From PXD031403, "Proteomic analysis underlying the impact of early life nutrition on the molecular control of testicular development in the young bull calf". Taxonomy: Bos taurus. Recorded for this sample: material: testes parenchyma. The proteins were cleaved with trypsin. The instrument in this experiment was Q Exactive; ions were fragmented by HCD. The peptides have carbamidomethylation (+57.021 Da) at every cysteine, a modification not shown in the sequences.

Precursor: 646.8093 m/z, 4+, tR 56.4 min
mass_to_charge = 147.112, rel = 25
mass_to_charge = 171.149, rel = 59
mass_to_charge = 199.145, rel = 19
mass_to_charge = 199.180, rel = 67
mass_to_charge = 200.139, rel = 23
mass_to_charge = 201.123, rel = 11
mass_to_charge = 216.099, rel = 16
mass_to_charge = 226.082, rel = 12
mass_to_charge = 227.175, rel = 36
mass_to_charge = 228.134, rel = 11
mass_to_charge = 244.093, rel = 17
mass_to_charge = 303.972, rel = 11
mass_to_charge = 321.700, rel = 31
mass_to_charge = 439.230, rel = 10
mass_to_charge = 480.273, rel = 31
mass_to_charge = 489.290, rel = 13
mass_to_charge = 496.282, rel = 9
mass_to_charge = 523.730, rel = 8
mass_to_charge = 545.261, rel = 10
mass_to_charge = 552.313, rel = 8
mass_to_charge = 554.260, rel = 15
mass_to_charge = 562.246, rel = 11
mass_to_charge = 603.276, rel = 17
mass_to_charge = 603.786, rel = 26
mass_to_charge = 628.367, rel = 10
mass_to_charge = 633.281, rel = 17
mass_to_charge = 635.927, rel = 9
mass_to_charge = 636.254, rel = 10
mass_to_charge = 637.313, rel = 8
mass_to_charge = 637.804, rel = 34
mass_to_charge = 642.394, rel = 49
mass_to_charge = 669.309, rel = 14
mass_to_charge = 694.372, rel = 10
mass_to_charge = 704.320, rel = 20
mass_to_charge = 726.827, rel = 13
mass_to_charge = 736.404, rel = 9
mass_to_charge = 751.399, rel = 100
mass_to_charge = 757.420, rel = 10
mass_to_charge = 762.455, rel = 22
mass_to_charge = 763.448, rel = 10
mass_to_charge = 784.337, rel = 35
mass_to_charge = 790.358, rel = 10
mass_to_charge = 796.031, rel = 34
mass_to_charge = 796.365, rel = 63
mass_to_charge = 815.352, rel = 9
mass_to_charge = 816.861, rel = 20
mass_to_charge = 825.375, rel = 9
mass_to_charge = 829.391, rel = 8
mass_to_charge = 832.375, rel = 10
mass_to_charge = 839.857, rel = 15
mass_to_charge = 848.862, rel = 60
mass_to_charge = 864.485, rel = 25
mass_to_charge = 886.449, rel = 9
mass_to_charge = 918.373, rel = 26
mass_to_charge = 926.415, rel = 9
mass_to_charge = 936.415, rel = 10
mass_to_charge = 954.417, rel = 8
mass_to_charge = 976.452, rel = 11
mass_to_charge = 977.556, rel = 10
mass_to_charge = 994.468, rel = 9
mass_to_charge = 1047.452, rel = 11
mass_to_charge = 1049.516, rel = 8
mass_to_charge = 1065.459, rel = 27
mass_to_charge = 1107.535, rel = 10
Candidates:
1) VVSSNFVDHGPDDESLEDPRLEK [0.90]
Modified residues: none; Calculated monoisotopic mass: 2583.2089 Da; Precursor mass error: -0.3 ppm; Explained intensity: 26%; Bonds covered: 5 of 22; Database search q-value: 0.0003; Protein's organism: Bos taurus; Order not fixed by the main ion series: S3-V7, D8-E17, P19-E22
Annotation:
* 147.112 = y1
* 642.394 = y5
* 321.700 = y5++
* 757.420 = y6
* 926.415 = y16++
* 796.031 = y21+++
* 199.145 = b2
* 784.337 = b15-H2O++
* 171.149 = a2
* 796.365 = y21+++ isotope